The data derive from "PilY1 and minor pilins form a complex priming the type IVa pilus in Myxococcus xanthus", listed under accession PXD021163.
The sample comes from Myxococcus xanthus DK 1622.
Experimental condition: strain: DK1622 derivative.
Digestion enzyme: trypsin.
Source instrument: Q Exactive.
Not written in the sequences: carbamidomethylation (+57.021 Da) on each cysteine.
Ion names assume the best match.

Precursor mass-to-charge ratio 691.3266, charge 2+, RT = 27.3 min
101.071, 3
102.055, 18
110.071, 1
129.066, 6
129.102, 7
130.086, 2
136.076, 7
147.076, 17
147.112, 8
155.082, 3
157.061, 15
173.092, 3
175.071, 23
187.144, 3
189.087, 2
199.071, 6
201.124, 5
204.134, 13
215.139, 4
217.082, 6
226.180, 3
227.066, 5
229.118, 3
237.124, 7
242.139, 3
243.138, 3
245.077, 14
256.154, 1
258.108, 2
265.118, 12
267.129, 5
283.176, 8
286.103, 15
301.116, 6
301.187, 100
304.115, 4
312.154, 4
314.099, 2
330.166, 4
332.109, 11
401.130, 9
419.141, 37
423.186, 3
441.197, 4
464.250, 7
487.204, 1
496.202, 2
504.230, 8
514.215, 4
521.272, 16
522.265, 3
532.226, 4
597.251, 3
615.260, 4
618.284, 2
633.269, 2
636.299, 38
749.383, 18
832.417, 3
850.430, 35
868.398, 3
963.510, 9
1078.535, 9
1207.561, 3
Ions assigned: 147.112 (y1), 204.134 (y2), 301.187 (y3), 464.250 (y4), 521.272 (y5), 636.299 (y6), 749.383 (y7), 850.430 (y8), 963.510 (y9), 1078.535 (y10), 175.071 (b2), 304.115 (b3), 419.141 (b4), 532.226 (b5), 633.269 (b6), 129.102 (y1-H2O), 130.086 (y1-NH3), 283.176 (y3-H2O), 618.284 (y6-H2O), 832.417 (y8-H2O), 157.061 (b2-H2O), 286.103 (b3-H2O), 401.130 (b4-H2O), 514.215 (b5-H2O), 615.260 (b6-H2O), 147.076 (a2), 504.230 (a5), 155.082 (int. PG), 187.144 (int. IT-CO), 189.087 (int. SE-CO), 199.071 (int. SE-H2O), 201.124 (int. DI-CO), 215.139 (int. IT), 217.082 (int. SE), 227.066 (int. ED-H2O), 229.118 (int. DI), 245.077 (int. ED), 312.154 (int. DIT-H2O), 314.099 (int. SED-H2O), 330.166 (int. DIT), 332.109 (int. SED), 102.055 (Imm-E), 136.076 (Imm-Y)
Ranking:
- SSEDITLDGYPGK, probability 0.99
Modified residues: none; Elemental formula: C59H92N14O24; Calculated mass: 1380.6409 Da; Error: -1.6 ppm; Bond coverage: 11 of 12; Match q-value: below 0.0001; Protein: Lipoprotein (MXAN_6660, Q1CXU6); Protein positions: 140-152; Neutral mass: 1380.639 Da